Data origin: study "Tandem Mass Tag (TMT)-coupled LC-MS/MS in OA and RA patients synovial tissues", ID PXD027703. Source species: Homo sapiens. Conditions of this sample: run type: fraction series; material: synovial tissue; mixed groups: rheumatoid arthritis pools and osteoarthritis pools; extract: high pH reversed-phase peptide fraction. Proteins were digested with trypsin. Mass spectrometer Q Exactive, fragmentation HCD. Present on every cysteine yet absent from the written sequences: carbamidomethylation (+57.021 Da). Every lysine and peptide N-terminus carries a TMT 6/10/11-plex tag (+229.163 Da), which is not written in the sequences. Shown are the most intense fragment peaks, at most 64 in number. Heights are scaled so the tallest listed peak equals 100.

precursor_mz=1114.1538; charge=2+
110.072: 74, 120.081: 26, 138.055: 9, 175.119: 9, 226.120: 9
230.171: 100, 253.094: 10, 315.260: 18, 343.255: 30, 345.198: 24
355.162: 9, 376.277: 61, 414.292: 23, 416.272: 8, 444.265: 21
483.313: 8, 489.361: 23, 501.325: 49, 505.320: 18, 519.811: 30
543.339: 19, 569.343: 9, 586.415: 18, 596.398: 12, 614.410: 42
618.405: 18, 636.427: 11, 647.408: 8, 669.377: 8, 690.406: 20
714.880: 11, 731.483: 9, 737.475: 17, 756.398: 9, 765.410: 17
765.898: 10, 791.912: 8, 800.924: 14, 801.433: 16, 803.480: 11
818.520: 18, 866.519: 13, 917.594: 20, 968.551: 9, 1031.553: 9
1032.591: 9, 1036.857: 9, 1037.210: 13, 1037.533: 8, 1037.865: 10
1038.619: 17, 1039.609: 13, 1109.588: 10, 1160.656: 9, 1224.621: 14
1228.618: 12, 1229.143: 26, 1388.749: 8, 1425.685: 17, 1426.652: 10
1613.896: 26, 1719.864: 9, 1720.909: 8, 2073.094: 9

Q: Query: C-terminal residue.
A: The residue is lysine (K).

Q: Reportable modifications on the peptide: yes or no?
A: No, nothing to report.

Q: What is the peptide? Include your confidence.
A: IASLPQEVQDVSLLEK
Conf.: 99%

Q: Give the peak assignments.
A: 230.171 = whole tag; 376.277 = y1; 501.325 = b3; 614.410 = b4; 343.255 = b1; 1613.896 = y12; 414.292 = b2; 917.594 = y6; 586.415 = a4; 315.260 = a1; 505.320 = y2; 618.405 = y3; 818.520 = y5; 596.398 = b4-H2O; 355.162 = int. PQE; 731.483 = y4; 483.313 = b3-H2O

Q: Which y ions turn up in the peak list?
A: y1, y2, y3, y4, y5, y6 and y12.

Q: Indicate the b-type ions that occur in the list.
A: b1, b2, b3 and b4.